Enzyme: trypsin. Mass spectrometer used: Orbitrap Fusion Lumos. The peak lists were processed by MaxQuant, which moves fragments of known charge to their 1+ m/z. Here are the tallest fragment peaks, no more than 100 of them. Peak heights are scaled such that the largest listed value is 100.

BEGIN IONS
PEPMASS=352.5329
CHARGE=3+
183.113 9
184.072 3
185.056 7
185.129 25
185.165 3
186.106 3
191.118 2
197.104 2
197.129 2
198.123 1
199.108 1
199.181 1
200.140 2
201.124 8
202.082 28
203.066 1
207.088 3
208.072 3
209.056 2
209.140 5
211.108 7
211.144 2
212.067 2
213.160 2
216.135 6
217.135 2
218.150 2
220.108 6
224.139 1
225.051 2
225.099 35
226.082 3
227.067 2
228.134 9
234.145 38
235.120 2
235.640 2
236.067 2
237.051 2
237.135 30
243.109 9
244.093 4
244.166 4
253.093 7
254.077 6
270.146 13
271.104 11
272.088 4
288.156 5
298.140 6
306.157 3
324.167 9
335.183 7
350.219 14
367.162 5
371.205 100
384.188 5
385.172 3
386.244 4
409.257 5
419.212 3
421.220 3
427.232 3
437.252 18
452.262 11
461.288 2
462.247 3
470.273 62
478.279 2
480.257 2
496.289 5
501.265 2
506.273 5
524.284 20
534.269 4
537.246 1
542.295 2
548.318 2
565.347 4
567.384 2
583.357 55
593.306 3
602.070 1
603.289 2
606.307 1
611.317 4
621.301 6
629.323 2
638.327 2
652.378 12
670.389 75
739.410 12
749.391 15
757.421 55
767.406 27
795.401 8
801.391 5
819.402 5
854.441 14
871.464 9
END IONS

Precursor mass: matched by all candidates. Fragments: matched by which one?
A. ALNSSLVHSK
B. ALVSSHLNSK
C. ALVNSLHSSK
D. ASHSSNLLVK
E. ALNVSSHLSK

Best fit: A
Counting the matched b and y ions gives 10 for A, 3 for B, 3 for C, 0 for D and 4 for E.

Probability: 99%
Peak labels: {"183.11": "int(SL-H2O)", "184.07": "int(NS-H2O)", "185.13": "b2", "185.17": "int(LV-CO)", "186.11": "y3++", "197.10": "int(HS-CO)", "200.14": "int(LN-CO)", "201.12": "int(SL)", "202.08": "int(NS)", "207.09": "int(HS-H2O)", "209.14": "int(VH-CO)", "213.16": "int(LV)", "216.14": "y2-H2O", "225.10": "int(HS)", "228.13": "int(LN)", "234.15": "y2", "235.64": "y4++", "237.14": "int(VH)", "270.15": "int(SSL-H2O)", "288.16": "int(SSL)", "306.16": "int(VHS-H2O)", "324.17": "int(VHS)", "350.22": "int(LVH)", "371.21": "y3", "427.23": "y8-H2O++", "437.25": "int(SLVH)", "452.26": "y4-H2O", "470.27": "y4", "565.35": "y5-H2O", "583.36": "y5", "652.38": "y6-H2O", "670.39": "y6", "739.41": "y7-H2O", "757.42": "y7", "854.44": "y8-NH3", "871.46": "y8"}